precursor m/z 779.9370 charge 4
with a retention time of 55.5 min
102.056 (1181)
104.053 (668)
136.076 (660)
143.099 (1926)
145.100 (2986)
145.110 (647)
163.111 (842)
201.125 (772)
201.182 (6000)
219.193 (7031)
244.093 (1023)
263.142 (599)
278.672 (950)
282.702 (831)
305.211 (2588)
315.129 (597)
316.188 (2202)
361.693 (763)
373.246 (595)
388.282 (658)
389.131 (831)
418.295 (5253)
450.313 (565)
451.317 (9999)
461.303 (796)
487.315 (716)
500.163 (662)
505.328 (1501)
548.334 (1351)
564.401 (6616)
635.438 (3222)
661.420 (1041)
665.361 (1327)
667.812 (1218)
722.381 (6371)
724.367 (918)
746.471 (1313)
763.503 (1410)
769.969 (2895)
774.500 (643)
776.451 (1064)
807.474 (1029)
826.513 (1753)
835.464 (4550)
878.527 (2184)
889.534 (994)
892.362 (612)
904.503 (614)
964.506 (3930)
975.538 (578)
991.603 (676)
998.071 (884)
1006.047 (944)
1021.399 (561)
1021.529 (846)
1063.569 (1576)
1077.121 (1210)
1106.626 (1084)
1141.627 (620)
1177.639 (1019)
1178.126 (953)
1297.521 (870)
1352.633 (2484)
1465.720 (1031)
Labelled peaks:
m/z 451.317: y1+ +K[iTRAQ8plex]
m/z 564.401: y2+ +L
m/z 282.702: y2++
m/z 635.438: y3+ +A
m/z 763.503: y4+ +Q
m/z 878.527: y5+ +D
m/z 991.603: y6+ +L
m/z 1106.626: y7+ +D
m/z 769.969: y8++ +K[iTRAQ8plex]
m/z 826.513: y9++ +I
m/z 998.071: y12++ +DDL
m/z 1077.121: y14++ +GT
m/z 1141.627: y15++ +E
m/z 418.295: b1+ +[iTRAQ8plex]-L
m/z 505.328: b2+ +S
m/z 665.361: b3+ +C[Carbamidomethyl]
m/z 722.381: b4+ +G
m/z 835.464: b5+ +L
m/z 964.506: b6+ +E
m/z 1021.529: b7+ +G
m/z 1352.633: b10+ +TDD
m/z 1465.720: b11+ +L
m/z 1006.047: b13++ +IK[iTRAQ8plex]
m/z 1063.569: b14++ +D
m/z 1177.639: b16++ +LD
m/z 746.471: y4-NH3+
m/z 487.315: b2-H2O+
m/z 807.474: a5+
m/z 244.093: internal-DQ
m/z 315.129: internal-DQA
m/z 389.131: internal-GTDD
m/z 548.334: internal-K[iTRAQ8plex]D
m/z 661.420: internal-IK[iTRAQ8plex]D
m/z 774.500: internal-DLIK[iTRAQ8plex]
m/z 102.056: imm E
m/z 305.211: intact tag
Peptide call: [iTRAQ8plex]-LSC[Carbamidomethyl]GLEGTDDLIK[iTRAQ8plex]DLDQALK[iTRAQ8plex]
Probability correct: 0.99
Modified residues: an iTRAQ 8-plex tag on the N-terminus, carbamidomethylation on C3, an iTRAQ 8-plex tag on K13 and an iTRAQ 8-plex tag on K20
Chemical formula: C114[13C]21H230N33[15N]3O44S
Intensity explained: 67%
Backbone bonds with an ion: 18 of 19
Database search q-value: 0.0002
Protein match: cystathionine gamma-lyase (C7M84_006448, A0A423TEZ4)
Organism: Penaeus vannamei

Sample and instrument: The sample material stems from Penaeus vannamei. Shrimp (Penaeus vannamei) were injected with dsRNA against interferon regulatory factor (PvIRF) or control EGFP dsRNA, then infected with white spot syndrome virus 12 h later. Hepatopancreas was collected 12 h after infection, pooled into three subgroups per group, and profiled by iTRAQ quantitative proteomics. Sample details: material: hepatopancreas; treatment: white spot syndrome virus infection; time: 12 h post infection. Digest: trypsin. Instrument = Q Exactive HF.